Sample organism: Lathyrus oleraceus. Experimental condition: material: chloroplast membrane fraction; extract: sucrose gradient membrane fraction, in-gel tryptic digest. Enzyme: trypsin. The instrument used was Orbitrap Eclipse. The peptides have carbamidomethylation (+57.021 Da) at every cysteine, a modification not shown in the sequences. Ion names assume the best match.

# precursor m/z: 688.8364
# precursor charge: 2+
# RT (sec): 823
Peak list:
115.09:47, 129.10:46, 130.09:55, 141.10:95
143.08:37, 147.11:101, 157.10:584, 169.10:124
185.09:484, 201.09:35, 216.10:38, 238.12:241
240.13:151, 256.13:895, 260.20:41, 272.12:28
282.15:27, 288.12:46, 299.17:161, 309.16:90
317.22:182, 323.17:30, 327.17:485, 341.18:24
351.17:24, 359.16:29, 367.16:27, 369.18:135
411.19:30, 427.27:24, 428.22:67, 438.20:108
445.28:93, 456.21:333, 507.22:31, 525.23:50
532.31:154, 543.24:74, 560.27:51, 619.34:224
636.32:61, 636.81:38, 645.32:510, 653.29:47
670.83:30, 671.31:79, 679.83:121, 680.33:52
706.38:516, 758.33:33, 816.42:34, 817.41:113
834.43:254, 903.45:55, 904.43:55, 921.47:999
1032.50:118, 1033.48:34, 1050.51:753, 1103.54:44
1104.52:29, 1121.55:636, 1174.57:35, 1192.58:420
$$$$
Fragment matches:
y1 +K	147.11
y2 +L	260.20
y3 +G	317.22
y4 +Q	445.28
y5 +S	532.31
y6 +S	619.34
y7 +S	706.38
y8 +Q	834.43
y9 +S	921.47
y10 +E	1050.51
y11 +A	1121.55
y12 +A	1192.58
y13(2+) +P	645.32
b2 +SP	185.09
b3 +A	256.13
b4 +A	327.17
b5 +E	456.21
b6 +S	543.24
b7 +Q	671.31
b8 +S	758.33
y1-H2O	129.10
y1-NH3	130.09
y4-H2O	427.27
y8-H2O	816.42
y8-NH3	817.41
y9-H2O	903.45
y9-NH3	904.43
y10-H2O	1032.50
y10-NH3	1033.48
y11-H2O	1103.54
y11-NH3	1104.52
y12-H2O	1174.57
y13-H2O(2+)	636.32
y13-NH3(2+)	636.81
b3-H2O	238.12
b4-H2O	309.16
b5-H2O	438.20
b6-H2O	525.23
b7-H2O	653.29
a2	157.10
a4	299.17
a5	428.22
parent-H2O(2+)	679.83
parent-NH3(2+)	680.33
int AA-CO	115.09
int PA-CO	141.10
int AA	143.08
int PA	169.10
int AE	201.09
int SQ	216.10
int PAA	240.13
int AAE	272.12
int AES	288.12
int AAES	359.16
int PAAE	369.18
Suggested sequence: SPAAESQSSSQGLK
Estimated confidence: secure
Molecular formula: C55H93N17O24; Mass error: +0.2 ppm; Bond coverage: 13 of 13; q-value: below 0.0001; From protein: Protein NLRC3 (KIW84_023345, A0A9D4YDX6); Location: 128-141; Organism: Pisum sativum; Measured neutral mass: 1375.658 Da; Order not shown by the fragments: none